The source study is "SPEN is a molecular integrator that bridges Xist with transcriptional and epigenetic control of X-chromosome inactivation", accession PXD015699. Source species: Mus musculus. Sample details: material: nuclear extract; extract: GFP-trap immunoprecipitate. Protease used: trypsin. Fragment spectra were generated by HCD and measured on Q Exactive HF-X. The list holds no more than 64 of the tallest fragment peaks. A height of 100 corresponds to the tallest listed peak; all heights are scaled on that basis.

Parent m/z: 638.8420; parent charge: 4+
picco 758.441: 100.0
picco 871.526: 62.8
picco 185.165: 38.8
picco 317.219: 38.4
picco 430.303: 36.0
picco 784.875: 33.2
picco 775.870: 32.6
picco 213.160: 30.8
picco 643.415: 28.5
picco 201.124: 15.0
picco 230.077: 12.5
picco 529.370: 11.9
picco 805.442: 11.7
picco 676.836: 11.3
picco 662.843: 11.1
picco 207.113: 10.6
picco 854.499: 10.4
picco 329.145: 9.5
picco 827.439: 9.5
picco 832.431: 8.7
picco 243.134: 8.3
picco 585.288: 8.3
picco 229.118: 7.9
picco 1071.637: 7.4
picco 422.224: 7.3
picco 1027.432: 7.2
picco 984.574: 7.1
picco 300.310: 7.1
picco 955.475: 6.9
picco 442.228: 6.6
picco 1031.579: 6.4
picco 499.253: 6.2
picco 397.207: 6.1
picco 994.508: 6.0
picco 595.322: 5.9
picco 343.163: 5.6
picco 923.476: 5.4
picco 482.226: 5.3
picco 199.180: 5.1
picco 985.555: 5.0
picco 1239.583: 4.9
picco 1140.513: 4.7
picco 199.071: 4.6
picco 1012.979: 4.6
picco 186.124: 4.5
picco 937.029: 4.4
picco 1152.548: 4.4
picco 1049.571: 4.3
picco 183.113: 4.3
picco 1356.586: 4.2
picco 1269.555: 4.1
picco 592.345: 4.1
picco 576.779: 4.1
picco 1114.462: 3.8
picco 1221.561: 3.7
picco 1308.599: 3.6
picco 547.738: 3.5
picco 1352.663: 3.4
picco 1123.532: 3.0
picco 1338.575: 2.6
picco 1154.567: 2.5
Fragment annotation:
317.219,y3
430.303,y4
529.370,y5
643.415,y6
758.441,y7
871.526,y8
1071.637,y10
213.160,b2
592.345,b5
1152.548,b10
576.779,b10++
1239.583,b11
1352.663,b12
676.836,b12++
784.875,b14++
955.475,b17++
854.499,y8-NH3
775.870,b14-H2O++
185.165,a2
183.113,internal-SL-H2O
201.124,internal-SL
229.118,internal-LD
230.077,internal-DN
243.134,internal-LE
329.145,internal-DNV
343.163,internal-LDN
442.228,internal-LDNV
Candidates:
- LVLEHSKDDDSLESLLDNVIGLK	0.99
Mods: none | Formula: C111H186N28O40 | Mass error: +0.3 ppm | Explained intensity: 73% | Bond coverage: 13 of 22 | Source protein: Protein virilizer homolog (Virma, A2AIV2) | Location: 1458-1480 | Organism: Mus musculus